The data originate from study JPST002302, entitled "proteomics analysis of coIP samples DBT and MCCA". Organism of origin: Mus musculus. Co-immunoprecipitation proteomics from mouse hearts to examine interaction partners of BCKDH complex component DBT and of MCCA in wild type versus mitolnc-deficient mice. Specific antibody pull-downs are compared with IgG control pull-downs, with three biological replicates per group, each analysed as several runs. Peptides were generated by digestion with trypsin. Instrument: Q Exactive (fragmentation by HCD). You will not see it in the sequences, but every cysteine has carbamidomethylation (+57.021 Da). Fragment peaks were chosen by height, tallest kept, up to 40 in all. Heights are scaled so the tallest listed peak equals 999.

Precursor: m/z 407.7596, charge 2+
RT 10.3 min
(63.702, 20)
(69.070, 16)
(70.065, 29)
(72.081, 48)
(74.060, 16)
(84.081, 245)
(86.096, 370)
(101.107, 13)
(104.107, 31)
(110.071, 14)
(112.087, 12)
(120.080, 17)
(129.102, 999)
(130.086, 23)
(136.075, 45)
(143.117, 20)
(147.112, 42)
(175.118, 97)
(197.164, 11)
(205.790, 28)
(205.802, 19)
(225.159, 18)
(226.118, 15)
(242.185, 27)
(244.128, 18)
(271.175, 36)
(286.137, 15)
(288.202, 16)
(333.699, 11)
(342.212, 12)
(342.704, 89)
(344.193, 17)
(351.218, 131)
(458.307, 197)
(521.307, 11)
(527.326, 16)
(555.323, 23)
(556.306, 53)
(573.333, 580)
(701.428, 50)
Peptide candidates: {"KIVDALR": "60%", "LKEVGRI": "10%"}
The evidence is split between these peptides.
Assigned peaks (first sequence):
mz,ion
72.081,V immonium
84.081,K-NH3 immonium
86.096,L/I immonium
101.107,a1
112.087,R-NH3 immonium
175.118,y1
225.159,b2-NH3
242.185,b2
271.175,y2-NH3
286.137,int(VDA)
288.202,y2
342.212,y3-NH3
555.323,y5-H2O
556.306,y5-NH3
573.333,y5